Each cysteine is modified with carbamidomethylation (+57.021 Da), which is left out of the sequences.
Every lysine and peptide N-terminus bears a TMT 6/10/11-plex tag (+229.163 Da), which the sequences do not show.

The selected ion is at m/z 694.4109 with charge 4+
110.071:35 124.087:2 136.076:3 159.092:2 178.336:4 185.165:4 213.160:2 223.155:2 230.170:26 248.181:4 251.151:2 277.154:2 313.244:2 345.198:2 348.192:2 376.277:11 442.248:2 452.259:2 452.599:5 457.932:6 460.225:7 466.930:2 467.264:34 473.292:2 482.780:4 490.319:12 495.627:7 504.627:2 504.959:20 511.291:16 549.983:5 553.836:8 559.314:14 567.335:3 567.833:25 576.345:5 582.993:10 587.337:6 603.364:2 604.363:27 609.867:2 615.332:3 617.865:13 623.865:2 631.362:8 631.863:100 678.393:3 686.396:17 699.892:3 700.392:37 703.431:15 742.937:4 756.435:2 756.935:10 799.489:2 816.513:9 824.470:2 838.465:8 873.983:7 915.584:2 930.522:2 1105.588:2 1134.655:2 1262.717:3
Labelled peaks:
y1 +K 376.277
y2 +N 490.319
y3 +N 604.363
y4 +V 703.431
y5 +L 816.513
y6 +V 915.584
b1 +D 345.198
b2 +D 460.225
b4++ +FK 482.780
b5++ +G 511.291
b6 +L 1134.655
b6++ 567.833
b7 +Q 1262.717
b7++ 631.863
b8++ +H 700.392
b8+++ 467.264
b9++ +L 756.935
b9+++ 504.959
b10++ +Y 838.465
b10+++ 559.314
b11++ +A 873.983
b11+++ 582.993
b12++ +L 930.522
y2-NH3 473.292
y3-NH3 587.337
y5-NH3 799.489
internal LV-CO 185.165
internal LV 213.160
internal HL-CO 223.155
internal HL 251.151
internal LY 277.154
internal LYA 348.192
immonium H 110.071
immonium Y 136.076
whole tag 230.170
Candidates:
#1 DDFKGLQHLYALVLVNNK, firm
PTMs: only the fixed ones
Mass error: +1.6 ppm
Explained intensity: 79%
Bonds covered: 16 of 17
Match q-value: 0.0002
Source protein: Biglycan (BGN, P21810)
Position in protein: 108-125
Precursor neutral mass: 2773.614 Da
Order not shown by the fragments: F3-K4

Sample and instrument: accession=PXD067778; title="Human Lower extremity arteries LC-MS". The sample is from Homo sapiens. The digest was prepared with trypsin. The peptide ions were fragmented by HCD; the mass spectrometer was TripleTOF 5600.